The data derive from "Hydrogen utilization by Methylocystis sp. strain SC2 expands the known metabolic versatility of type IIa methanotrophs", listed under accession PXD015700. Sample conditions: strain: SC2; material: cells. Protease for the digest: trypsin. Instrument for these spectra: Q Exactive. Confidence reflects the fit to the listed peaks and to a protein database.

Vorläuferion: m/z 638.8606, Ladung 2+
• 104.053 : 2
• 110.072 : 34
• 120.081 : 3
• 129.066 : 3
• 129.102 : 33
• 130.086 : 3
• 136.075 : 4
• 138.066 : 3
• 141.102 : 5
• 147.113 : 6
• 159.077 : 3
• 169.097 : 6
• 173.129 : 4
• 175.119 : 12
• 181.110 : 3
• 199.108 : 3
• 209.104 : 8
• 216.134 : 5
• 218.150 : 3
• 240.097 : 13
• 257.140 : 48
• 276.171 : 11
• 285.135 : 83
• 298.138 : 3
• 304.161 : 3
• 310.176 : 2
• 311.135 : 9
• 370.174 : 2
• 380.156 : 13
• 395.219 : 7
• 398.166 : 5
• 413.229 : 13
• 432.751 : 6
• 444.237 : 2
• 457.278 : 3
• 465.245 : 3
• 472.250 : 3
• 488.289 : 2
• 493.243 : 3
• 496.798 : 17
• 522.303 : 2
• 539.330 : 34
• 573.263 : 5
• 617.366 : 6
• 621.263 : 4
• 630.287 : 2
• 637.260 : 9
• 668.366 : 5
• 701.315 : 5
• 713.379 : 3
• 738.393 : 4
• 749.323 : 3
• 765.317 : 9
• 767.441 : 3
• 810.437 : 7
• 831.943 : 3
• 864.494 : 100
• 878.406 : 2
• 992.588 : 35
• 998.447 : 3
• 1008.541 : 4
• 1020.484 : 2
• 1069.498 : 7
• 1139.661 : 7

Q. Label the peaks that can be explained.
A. 175.119 = y1 +R, 539.330 = y5, 767.441 = y7 +VE, 864.494 = y8 +P, 432.751 = y8++, 992.588 = y9 +K, 496.798 = y9++, 1139.661 = y10 +F, 285.135 = b2 +HF, 413.229 = b3 +K, 738.393 = b6 +PVE, 522.303 = y5-NH3, 488.289 = y9-NH3++, 395.219 = b3-H2O, 257.140 = a2, 141.102 = internal PA-CO, 169.097 = internal PA, 276.171 = internal FK, 110.072 = imm(H), 120.081 = imm(F)

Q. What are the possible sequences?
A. HFKPVEPPAVR, probability 99%

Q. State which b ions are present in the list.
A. b2, b3 and b6.